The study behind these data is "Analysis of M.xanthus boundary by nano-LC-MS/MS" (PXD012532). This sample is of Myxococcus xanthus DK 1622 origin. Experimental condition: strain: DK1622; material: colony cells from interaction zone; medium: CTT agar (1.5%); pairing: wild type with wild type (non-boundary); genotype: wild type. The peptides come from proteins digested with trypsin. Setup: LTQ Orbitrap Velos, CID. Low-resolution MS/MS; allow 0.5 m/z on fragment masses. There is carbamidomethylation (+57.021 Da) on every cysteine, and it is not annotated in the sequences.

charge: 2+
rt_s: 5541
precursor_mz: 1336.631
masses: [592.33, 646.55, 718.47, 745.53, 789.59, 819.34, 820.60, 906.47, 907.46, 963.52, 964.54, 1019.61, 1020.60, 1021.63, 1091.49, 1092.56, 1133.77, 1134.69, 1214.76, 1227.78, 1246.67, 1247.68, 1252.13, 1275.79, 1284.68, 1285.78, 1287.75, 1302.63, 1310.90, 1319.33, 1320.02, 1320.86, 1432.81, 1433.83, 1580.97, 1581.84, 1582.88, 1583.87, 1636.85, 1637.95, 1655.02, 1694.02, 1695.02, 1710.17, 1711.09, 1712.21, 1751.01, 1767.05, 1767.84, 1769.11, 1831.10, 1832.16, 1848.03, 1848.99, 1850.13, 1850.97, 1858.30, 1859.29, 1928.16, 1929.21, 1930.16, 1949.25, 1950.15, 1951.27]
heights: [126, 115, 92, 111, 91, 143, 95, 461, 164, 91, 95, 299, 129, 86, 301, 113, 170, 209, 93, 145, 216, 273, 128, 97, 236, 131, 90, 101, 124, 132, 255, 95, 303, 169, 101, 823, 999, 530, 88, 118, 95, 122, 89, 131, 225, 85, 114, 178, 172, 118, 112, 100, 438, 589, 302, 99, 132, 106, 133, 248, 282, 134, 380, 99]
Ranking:
1. TTFGSTETPNGFSVLNLSNLNDGMR 99%
Chemical formula: C113H178N32O41S
Theoretical neutral mass: 2671.2548 Da
Share of listed intensity explained: 28%
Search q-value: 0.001
Species: Myxococcus xanthus
Measured neutral mass: 2671.247 Da
Cleavage: one end was not made by the enzyme
Residues whose order the peaks leave open: T1-T8, N10-F12, S13-V14, L15-N16, S18-L20, N21-R25
Labelled peaks: y5 (592.33), y7 or y15(2+) (819.34), y8 (906.47), y8 M+1 (907.46), y9 (1019.61), y9 M+1 (1020.60), y10 or y21(2+) (1133.77), y11 (1246.67), y13 (1432.81), y13 M+1 (1433.83), y15 or b16-17 (1636.85), y16 (1751.01), b17 (1767.05), y17 (1848.03), y17 M+1 (1848.99)